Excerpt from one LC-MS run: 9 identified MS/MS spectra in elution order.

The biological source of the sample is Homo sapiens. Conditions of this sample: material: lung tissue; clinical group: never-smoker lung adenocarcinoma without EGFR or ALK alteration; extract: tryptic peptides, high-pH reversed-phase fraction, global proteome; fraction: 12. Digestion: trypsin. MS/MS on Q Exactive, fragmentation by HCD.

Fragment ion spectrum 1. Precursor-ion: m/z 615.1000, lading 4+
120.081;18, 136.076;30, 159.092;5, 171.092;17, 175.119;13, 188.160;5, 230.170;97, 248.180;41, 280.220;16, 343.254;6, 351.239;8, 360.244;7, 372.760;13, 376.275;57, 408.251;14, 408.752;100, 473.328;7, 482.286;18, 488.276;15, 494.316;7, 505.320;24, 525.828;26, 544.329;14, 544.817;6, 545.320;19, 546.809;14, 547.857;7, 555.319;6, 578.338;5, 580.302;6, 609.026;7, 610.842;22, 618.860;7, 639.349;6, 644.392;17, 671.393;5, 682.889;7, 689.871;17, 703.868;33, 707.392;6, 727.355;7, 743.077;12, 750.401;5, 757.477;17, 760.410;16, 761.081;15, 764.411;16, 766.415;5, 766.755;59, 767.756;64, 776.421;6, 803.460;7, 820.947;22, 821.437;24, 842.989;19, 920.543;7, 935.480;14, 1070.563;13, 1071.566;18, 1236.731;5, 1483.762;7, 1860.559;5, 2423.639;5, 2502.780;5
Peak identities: {"120.081": "immonium F", "136.076": "immonium Y", "230.170": "tag ion", "351.239": "b(2)++", "376.275": "y(1)", "408.752": "b(3)++", "482.286": "b(4)++", "505.320": "y(2)", "525.828": "y(6)++", "546.809": "b(5)++", "610.842": "b(6)++", "618.860": "y(8)++", "639.349": "b(7)++", "644.392": "y(3)-NH3", "682.889": "y(9)++", "703.868": "b(8)++", "757.477": "y(4)-NH3", "760.410": "b(9)++", "820.947": "y(11)++", "920.543": "y(5)-NH3", "935.480": "y(13)++"}
Rank 1: [TMT6plex]-K[TMT6plex]NDFEQGELYLREK[TMT6plex] selected as M+1 [99%]

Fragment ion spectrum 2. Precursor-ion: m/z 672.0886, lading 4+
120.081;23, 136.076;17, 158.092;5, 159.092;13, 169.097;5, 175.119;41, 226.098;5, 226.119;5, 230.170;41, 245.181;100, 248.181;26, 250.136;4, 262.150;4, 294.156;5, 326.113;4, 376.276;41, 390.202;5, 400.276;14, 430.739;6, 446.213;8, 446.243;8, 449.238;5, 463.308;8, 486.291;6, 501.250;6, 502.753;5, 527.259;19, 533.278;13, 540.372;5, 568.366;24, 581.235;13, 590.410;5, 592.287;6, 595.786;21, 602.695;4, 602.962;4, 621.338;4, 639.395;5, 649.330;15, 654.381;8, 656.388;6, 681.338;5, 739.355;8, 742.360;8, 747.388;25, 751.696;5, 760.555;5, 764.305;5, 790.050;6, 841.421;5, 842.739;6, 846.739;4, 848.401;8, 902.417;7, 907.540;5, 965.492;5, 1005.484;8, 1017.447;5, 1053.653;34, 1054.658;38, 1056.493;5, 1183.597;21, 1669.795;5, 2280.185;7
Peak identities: {"120.081": "immonium F", "136.076": "immonium Y", "158.092": "y(1)-NH3", "159.092": "immonium W", "175.119": "y(1)", "230.170": "tag ion", "446.243": "b(2)", "502.753": "b(6)++", "533.278": "b(3)", "592.287": "y(5)", "595.786": "b(8)++", "739.355": "y(6)", "742.360": "b(11)-NH3++", "747.388": "y(13)++", "848.401": "b(5)", "902.417": "y(7)", "1183.597": "y(10)"}
Rank 1: [TMT6plex]-SESWERGEPGRPALYFC[Carbamidomethyl]GSIR selected as M+2 [99%]

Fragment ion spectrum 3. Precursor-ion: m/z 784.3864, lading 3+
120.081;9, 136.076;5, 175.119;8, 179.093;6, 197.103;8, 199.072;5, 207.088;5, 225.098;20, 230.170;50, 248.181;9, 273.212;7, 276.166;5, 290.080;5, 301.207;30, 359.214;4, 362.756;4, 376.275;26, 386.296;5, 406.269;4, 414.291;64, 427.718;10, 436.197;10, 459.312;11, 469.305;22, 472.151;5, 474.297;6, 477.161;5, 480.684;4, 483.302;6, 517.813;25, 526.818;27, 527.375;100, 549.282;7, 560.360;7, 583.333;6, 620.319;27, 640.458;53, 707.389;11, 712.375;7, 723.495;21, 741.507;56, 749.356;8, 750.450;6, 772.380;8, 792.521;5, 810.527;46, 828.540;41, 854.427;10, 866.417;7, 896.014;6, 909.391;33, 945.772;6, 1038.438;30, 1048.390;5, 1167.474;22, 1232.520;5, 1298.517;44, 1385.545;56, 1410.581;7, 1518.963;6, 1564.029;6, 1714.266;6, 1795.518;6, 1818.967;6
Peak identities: {"175.119": "y(1)", "197.103": "internal SH-CO", "207.088": "internal SH-H2O", "225.098": "internal SH", "230.170": "tag ion", "273.212": "a(1)", "276.166": "y(2)", "290.080": "internal EC[Carbamidomethyl]", "301.207": "b(1)", "386.296": "a(2)", "414.291": "b(2)", "436.197": "y(3)", "474.297": "b(7)-H2O++", "477.161": "internal SMEE", "483.302": "b(7)++", "517.813": "b(8)-H2O++", "526.818": "b(8)++", "527.375": "b(3)", "549.282": "y(4)", "583.333": "b(9)-H2O++", "620.319": "y(5)", "640.458": "b(4)", "712.375": "b(11)-H2O++", "723.495": "b(5)-H2O", "741.507": "b(5)", "749.356": "y(6)", "810.527": "b(6)-H2O", "828.540": "b(6)", "909.391": "y(7)", "1038.438": "y(8)", "1167.474": "y(9)", "1298.517": "y(10)", "1385.545": "y(11)"}
Rank 1: [TMT6plex]-AIIITSHSMEEC[Carbamidomethyl]EALC[Carbamidomethyl]TR selected as M+1 [99%]

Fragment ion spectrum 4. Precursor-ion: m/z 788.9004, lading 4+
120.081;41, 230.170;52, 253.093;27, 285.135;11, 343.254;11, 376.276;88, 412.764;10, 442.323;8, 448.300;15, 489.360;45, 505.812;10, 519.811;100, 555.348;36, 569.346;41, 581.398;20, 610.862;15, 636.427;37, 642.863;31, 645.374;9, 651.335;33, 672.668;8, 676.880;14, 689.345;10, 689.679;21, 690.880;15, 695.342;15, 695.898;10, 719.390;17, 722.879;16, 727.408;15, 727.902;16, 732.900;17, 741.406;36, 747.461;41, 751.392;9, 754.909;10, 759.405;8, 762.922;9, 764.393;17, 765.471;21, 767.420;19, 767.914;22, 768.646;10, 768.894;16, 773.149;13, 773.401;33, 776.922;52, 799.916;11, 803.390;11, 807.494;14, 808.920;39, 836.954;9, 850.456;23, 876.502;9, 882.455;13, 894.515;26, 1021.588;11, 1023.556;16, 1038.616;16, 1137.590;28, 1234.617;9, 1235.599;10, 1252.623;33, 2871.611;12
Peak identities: {"120.081": "immonium F", "230.170": "tag ion", "253.093": "internal HD", "285.135": "internal FH", "343.254": "b(1)", "376.276": "y(1)", "412.764": "b(5)++", "442.323": "b(2)", "489.360": "y(2)", "519.811": "b(7)++", "569.346": "b(8)++", "581.398": "b(3)-NH3", "636.427": "y(3)", "642.863": "b(9)++", "672.668": "b(15)+++", "695.342": "y(9)++", "722.879": "b(10)++", "747.461": "y(4)-H2O", "764.393": "b(11)-H2O++", "765.471": "y(4)", "773.401": "b(11)++", "799.916": "b(12)-H2O++", "807.494": "b(5)-NH3", "808.920": "b(12)++", "876.502": "y(5)-H2O", "882.455": "b(13)++", "894.515": "y(5)", "1021.588": "b(7)-NH3", "1023.556": "y(6)", "1038.616": "b(7)", "1137.590": "y(7)", "1234.617": "y(8)-H2O", "1235.599": "y(8)-NH3", "1252.623": "y(8)"}
Rank 1: [TMT6plex]-LVRPEVDVM[Oxidation]C[Carbamidomethyl]TAFHDNEET[Formyl]FLK[TMT6plex] [90%]

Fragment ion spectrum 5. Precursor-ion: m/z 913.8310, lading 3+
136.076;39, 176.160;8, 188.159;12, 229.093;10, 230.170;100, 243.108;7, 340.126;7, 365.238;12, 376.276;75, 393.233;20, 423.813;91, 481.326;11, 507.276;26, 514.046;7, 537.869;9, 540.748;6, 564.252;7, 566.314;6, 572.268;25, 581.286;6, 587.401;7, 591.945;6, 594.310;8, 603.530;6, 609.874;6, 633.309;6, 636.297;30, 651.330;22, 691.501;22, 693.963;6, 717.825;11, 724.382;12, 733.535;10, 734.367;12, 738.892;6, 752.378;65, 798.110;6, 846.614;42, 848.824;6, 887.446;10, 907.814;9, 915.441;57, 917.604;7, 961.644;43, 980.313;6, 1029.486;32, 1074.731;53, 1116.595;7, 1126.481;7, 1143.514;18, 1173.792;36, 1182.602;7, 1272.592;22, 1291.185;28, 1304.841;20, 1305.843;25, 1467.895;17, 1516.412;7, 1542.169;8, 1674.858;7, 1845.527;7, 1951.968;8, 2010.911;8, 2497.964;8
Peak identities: {"136.076": "immonium Y", "229.093": "internal NN", "230.170": "tag ion", "243.108": "internal NQ", "365.238": "a(1)", "376.276": "y(1)", "393.233": "b(1)", "423.813": "y(3)++", "481.326": "y(4)++", "507.276": "b(2)", "537.869": "y(5)++", "566.314": "a(3)", "587.401": "y(6)++", "594.310": "b(3)", "651.330": "b(4)", "724.382": "a(5)", "733.535": "y(2)", "734.367": "b(5)-H2O", "752.378": "b(5)", "846.614": "y(3)", "887.446": "a(6)", "907.814": "precursor-NH3+++", "915.441": "b(6)", "961.644": "y(4)", "1029.486": "b(7)", "1074.731": "y(5)", "1116.595": "y(15)++", "1143.514": "b(8)", "1173.792": "y(6)", "1304.841": "y(7)", "1305.843": "y(7) 13C", "1467.895": "y(8)"}
Rank 1: [TMT6plex]-YNSGTYNNQYMVLDLK[TMT6plex]K[TMT6plex] selected as M+1 [99%]

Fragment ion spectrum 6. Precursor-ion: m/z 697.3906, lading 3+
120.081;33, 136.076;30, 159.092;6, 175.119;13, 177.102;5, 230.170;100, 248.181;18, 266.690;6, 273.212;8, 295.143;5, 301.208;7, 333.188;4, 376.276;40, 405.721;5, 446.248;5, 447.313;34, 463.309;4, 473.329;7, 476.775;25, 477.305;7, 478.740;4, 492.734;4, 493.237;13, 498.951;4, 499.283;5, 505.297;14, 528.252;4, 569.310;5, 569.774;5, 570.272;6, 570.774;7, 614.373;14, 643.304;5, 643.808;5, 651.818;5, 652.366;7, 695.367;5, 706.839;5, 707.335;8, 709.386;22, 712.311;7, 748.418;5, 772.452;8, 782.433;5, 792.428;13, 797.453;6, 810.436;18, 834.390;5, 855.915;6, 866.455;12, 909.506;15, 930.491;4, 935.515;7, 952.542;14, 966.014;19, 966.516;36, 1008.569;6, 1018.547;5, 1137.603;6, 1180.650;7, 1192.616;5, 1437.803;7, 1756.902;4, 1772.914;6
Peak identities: {"120.081": "immonium F", "136.076": "immonium Y", "230.170": "tag ion", "266.690": "y(2)++", "273.212": "a(1)", "295.143": "internal FF", "301.208": "b(1)", "376.276": "y(1)", "476.775": "y(6)++", "477.305": "a(3)", "505.297": "b(3)", "652.366": "b(4)", "709.386": "b(5)", "772.452": "y(5)-NH3", "792.428": "b(6)-H2O", "810.436": "b(6)", "909.506": "b(7)", "935.515": "y(6)-NH3", "952.542": "y(6)", "1008.569": "b(8)", "1137.603": "b(9)", "1180.650": "y(8)", "1437.803": "y(11)"}
Rank 1: [TMT6plex]-AGFFGTVVEYGAERK[TMT6plex] selected as M+1 [99%]

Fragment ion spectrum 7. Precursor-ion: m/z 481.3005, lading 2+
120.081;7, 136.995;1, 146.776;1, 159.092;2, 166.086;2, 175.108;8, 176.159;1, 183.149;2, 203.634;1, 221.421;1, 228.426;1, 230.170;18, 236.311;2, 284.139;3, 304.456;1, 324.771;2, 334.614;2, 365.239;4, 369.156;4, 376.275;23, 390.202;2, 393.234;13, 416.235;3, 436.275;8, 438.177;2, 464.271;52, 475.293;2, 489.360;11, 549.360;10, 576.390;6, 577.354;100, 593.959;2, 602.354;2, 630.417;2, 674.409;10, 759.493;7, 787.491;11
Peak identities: {"175.108": "y(2)", "230.170": "tag ion", "365.239": "a(1)", "393.234": "b(1)", "436.275": "a(2)", "464.271": "b(2)", "549.360": "a(3)", "577.354": "b(3)", "674.409": "b(4)", "759.493": "a(5)", "787.491": "b(5)"}
Rank 1: [TMT6plex]-YALPLVG [90%]

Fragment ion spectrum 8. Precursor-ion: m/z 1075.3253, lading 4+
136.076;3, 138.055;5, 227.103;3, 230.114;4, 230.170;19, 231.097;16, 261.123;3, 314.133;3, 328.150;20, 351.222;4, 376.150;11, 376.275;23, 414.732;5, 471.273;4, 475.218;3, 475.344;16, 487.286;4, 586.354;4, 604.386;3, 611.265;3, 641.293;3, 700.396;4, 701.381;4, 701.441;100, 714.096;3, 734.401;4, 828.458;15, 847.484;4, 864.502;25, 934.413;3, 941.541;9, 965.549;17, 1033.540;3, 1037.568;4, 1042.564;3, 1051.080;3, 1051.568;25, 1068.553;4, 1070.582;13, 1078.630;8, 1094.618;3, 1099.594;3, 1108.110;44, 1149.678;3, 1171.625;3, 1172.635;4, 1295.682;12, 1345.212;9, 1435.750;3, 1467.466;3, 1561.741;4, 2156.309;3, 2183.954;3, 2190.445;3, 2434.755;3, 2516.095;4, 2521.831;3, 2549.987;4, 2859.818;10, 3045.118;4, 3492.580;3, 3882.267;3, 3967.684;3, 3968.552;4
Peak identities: {"136.076": "immonium Y", "227.103": "internal PE", "230.114": "internal TQ", "230.170": "tag ion", "231.097": "internal ET", "261.123": "internal PY", "351.222": "y(4)++", "376.150": "internal PYD", "376.275": "y(1)", "475.218": "internal PYDV", "475.344": "y(2)", "487.286": "b(2)", "586.354": "b(3)", "604.386": "y(3)", "700.396": "b(4)", "701.441": "y(4)", "828.458": "b(5)", "847.484": "y(5)-NH3", "864.502": "y(5)", "941.541": "b(6)", "965.549": "y(6)", "1033.540": "y(16)-NH3++", "1042.564": "b(15)-H2O++", "1051.568": "b(15)++", "1070.582": "b(7)", "1078.630": "y(7)", "1099.594": "b(16)-NH3++", "1108.110": "b(16)++", "1149.678": "y(8)", "1171.625": "b(8)", "1172.635": "b(8) 13C", "1295.682": "b(19)++", "1345.212": "b(20)++"}
Rank 1: [TMT6plex]-AWVNQLETQTGEASK[TMT6plex]LPYDVTTEQALTYPEVK[TMT6plex] selected as M+1 [95%]

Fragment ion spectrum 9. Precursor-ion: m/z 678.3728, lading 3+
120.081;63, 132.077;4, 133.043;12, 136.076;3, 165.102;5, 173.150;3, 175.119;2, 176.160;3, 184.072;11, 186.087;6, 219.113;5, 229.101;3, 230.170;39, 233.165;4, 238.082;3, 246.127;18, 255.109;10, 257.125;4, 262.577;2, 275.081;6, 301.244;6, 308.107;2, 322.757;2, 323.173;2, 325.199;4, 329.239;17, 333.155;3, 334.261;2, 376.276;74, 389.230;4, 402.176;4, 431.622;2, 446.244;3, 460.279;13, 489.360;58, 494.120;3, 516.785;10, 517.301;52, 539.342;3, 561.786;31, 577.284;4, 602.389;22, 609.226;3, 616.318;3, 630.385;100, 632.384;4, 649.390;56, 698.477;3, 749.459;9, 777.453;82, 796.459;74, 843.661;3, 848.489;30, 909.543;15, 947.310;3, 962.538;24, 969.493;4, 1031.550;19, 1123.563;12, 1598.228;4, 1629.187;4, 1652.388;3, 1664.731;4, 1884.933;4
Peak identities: {"120.081": "immonium F", "133.043": "immonium C(cam)", "186.087": "internal AN", "219.113": "internal FA", "230.170": "tag ion", "275.081": "internal NC[Carbamidomethyl]", "301.244": "a(1)", "308.107": "internal FC[Carbamidomethyl]", "325.199": "y(3)++", "329.239": "b(1)", "333.155": "internal FAN", "376.276": "y(1)", "460.279": "b(2)", "489.360": "y(2)", "517.301": "b(3)", "602.389": "a(4)", "630.385": "b(4)", "649.390": "y(3)", "749.459": "a(5)", "777.453": "b(5)", "796.459": "y(4)", "848.489": "b(6)", "909.543": "y(5)", "962.538": "b(7)"}
Rank 1: [TMT6plex]-VMGIFANC[Carbamidomethyl]IFC[Carbamidomethyl]LK[TMT6plex] selected as M+2 [99%]